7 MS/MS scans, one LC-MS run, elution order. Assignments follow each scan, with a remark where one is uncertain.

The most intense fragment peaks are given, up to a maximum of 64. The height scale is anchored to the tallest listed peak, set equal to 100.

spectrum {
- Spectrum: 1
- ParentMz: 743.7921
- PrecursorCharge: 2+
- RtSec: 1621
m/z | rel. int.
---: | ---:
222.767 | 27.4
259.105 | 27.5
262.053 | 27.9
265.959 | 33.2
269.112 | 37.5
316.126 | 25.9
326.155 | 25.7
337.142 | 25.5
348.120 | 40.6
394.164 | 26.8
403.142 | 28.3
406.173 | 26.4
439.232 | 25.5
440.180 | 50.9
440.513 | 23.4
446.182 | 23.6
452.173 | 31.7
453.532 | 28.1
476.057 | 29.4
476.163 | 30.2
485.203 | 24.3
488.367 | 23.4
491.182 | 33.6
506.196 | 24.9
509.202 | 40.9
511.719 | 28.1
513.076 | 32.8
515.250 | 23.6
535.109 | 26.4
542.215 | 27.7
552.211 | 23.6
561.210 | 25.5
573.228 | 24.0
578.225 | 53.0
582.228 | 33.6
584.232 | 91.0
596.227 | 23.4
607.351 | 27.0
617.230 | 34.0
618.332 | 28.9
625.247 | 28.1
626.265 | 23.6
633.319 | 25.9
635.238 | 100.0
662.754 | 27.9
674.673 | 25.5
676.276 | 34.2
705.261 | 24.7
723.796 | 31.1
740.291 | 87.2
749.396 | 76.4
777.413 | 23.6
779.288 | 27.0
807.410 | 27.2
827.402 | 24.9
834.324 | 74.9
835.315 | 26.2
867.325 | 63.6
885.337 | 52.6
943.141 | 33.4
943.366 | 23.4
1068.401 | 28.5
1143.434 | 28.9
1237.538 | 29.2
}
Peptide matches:
1. GSYGSGGSSYGSGGGSY | 0.90
Explained intensity: 30%; Cleavage: one end was not made by the enzyme; Stretches of unproven order: G1-S5, G7-S8, G11-S12, S16-Y17
Interpreted peaks: b(8)-18 (635.24), y(7) (584.23), b(9) (740.29), y(9) (834.32), b(10)-18 (885.34), y(5) (440.18), b(6) (509.20), y(2) (269.11), b(6)-18 (491.18), b(5) (452.17), b(14)-18 (1143.43), internal GSGG (259.11)

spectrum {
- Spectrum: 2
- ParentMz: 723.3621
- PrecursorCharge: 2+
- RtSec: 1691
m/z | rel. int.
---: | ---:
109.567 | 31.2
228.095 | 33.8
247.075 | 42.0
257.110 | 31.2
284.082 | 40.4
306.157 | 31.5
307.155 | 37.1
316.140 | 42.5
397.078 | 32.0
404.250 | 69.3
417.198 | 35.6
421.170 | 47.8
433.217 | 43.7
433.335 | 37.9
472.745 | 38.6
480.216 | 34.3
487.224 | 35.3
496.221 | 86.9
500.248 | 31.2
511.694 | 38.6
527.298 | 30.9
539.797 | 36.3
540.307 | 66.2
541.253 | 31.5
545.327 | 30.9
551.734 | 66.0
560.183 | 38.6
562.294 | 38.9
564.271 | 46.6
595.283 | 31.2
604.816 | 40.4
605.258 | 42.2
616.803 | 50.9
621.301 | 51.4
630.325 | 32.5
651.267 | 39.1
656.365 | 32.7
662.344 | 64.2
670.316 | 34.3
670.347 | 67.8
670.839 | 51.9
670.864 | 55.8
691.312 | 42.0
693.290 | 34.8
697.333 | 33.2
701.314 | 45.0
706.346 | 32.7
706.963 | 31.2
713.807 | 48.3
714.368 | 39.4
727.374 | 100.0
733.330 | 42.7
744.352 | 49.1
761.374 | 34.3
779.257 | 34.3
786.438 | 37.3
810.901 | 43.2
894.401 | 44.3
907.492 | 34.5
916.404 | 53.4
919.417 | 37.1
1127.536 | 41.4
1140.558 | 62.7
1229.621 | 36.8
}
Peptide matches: no confident match

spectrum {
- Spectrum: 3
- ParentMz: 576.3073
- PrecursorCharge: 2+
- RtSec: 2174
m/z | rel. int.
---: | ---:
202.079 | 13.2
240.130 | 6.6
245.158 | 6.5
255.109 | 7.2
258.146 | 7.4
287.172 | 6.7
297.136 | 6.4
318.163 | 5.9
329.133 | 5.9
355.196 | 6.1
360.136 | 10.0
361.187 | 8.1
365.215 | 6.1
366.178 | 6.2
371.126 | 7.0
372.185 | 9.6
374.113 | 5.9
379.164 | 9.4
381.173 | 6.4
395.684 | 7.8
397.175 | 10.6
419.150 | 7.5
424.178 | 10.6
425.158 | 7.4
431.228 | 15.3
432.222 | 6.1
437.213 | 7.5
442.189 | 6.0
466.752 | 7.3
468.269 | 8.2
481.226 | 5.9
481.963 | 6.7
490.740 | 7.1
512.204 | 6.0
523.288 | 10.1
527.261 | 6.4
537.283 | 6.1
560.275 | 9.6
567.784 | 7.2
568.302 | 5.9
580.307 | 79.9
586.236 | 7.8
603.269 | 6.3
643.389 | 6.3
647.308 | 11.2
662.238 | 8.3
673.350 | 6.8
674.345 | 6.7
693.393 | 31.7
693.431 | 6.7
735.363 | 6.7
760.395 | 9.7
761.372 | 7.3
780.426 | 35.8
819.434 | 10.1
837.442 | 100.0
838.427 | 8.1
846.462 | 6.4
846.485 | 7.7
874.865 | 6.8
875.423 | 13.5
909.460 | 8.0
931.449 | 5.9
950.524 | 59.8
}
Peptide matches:
1. GSGLGSYLLER | 0.98
Explained intensity: 37%; Cleavage: one end was not made by the enzyme; Stretches of unproven order: G1-G3, Y7-L8, L9-R11
Interpreted peaks: y(7) (837.44), y(8) (950.52), y(6) (780.43), y(5) (693.39), b(3) (202.08), y(7)-18 (819.43), b(5) (372.19), internal SGL (258.15), parent-17(2+) (567.78), b(8) (735.36)

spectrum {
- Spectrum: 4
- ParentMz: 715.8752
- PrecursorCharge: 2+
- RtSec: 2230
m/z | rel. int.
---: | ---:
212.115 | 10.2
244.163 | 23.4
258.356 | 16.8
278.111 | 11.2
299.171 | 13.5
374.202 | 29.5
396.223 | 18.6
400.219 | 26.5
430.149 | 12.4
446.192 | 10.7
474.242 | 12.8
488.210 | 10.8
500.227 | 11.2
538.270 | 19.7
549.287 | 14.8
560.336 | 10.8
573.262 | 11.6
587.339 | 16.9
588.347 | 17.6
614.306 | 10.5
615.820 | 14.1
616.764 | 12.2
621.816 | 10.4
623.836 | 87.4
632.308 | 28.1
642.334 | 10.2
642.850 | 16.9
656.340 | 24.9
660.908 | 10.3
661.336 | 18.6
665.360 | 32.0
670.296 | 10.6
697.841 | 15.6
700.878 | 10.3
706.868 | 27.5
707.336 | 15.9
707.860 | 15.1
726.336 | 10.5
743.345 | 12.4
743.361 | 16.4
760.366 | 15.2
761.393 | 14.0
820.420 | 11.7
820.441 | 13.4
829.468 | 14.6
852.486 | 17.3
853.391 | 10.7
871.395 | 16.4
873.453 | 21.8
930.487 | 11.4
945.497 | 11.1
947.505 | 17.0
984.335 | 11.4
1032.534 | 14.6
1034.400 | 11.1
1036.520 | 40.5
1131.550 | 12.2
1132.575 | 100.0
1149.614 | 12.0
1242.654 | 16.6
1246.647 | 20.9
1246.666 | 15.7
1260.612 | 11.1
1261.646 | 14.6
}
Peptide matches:
1. (+57.02)-LQTSDELLTEPK | 0.85
2. anything else | 0.15
Explained intensity: 21%; Stretches of unproven order: S4-D5, E6-L7, L8-E10, P11-K12
Interpreted peaks: y(10) (1132.58), parent-18(2+) (706.87), b(3) (400.22), y(2) (244.16), y(5) (587.34), y(7) (829.47), b(2) (299.17), y(11) (1260.61), y(11)-18(2+) (621.82)

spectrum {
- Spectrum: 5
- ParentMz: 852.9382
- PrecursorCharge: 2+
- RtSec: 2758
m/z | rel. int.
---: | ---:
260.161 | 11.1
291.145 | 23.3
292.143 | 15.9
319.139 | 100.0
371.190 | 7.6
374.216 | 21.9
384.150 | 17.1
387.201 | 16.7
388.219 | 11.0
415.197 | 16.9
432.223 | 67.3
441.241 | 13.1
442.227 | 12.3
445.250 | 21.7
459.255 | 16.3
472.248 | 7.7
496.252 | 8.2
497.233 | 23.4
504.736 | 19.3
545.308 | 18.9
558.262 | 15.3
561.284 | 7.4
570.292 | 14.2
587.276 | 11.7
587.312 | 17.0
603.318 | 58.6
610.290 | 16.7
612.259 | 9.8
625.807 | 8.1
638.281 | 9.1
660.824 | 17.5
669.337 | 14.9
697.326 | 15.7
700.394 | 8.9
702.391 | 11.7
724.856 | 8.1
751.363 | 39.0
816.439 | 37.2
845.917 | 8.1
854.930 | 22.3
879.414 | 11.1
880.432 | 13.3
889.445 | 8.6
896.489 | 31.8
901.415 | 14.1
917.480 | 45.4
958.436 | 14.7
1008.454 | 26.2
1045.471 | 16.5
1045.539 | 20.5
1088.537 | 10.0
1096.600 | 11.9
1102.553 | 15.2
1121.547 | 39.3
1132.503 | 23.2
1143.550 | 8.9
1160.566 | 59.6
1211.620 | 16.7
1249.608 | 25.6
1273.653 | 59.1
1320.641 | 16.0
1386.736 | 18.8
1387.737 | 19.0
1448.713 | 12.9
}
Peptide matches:
1. (+57.02)-NFILDQTNVSAAAQR | 0.75
2. anything else | 0.25
Interpreted peaks: b(2) (319.14), b(3) (432.22), y(11) (1160.57), y(12) (1273.65), y(6) (603.32), y(9) (917.48), y(8) (816.44), a(2) (291.15), y(3) (374.22), y(4) (445.25), y(10) (1045.54), y(13) isotope (1387.74), b(4) (545.31), y(13) (1386.74), b(3)-17 (415.20), b(9) (1102.55), y(7) (702.39), y(11)-17 (1143.55), b(7) (889.45)

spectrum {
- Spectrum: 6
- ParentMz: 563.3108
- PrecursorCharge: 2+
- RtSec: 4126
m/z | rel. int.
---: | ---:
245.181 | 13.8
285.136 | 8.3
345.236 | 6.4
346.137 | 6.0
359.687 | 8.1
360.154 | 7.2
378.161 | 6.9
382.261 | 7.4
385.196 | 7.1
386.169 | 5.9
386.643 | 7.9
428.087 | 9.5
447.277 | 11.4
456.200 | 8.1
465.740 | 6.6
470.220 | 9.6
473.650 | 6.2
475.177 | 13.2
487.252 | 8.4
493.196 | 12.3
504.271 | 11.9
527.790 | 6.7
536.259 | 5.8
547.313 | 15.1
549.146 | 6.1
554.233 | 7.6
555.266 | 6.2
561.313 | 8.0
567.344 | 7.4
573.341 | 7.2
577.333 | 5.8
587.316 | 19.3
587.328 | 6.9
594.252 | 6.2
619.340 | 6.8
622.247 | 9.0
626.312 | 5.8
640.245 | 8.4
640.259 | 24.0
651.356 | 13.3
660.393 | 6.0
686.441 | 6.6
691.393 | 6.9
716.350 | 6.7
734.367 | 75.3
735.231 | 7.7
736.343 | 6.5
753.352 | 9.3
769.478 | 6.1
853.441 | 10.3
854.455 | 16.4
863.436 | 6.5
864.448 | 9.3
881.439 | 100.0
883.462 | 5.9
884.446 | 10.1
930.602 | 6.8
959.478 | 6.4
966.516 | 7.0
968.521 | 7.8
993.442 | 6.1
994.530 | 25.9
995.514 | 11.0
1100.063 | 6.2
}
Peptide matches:
1. KIDFTEFLL | 0.98
Explained intensity: 38%; Cleavage: one end was not made by the enzyme; Stretches of unproven order: K1-I2, D3-E6
Interpreted peaks: b(7) (881.44), b(6) (734.37), b(8) (994.53), b(5)-18 (587.32), internal DFTE (493.20), a(7) (853.44), y(7) (884.45), b(4)-17 (487.25), b(6)-18 (716.35), b(7)-18 (863.44)

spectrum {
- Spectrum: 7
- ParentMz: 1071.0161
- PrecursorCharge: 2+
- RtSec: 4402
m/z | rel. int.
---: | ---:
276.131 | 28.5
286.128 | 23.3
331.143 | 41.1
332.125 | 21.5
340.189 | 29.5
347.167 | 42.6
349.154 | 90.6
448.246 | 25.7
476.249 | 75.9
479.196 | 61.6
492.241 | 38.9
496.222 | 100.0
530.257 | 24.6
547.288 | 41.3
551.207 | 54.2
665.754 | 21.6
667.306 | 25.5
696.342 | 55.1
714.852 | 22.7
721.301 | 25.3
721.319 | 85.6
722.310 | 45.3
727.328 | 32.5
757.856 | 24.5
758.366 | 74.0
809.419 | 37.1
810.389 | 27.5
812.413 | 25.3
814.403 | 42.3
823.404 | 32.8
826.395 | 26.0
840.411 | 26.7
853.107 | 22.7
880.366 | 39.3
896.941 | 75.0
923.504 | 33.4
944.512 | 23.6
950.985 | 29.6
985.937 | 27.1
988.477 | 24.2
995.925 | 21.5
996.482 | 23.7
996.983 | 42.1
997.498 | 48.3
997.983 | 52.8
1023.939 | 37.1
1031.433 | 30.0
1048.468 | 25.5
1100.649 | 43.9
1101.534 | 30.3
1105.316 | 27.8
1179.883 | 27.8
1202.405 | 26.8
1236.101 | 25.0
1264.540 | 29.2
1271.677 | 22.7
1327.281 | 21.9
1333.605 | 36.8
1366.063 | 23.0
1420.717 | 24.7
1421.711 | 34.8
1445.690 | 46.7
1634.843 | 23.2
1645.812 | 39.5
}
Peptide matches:
1. AVTGYNDPETGNIISLFQAM | 0.90
Explained intensity: 34%; Cleavage: one end was not made by the enzyme; Stretches of unproven order: A1-Y5, N6-D7, P8-T10, G11-I13, S15-L16, Q18-M20
Interpreted peaks: y(4) (496.22), y(3) (349.15), b(7) (721.32), internal SLFQ (476.25), y(4)-17 (479.20), y(6) (696.34), b(14) (1445.69), y(3)-18 (331.14), b(16) (1645.81), b(5) (492.24), y(7) (809.42), y(13) isotope (1421.71), b(10)-17 (1031.43), b(10) (1048.47), y(13) (1420.72), y(3)-17 (332.13)

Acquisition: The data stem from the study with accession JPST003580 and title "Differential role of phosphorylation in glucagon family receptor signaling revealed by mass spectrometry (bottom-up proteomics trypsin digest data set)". The specimen is from Homo sapiens. Sample conditions: strain: FreeStyle 293-F; material: cells; treatment: vehicle (DMSO); time: 10 min. Digestion: trypsin.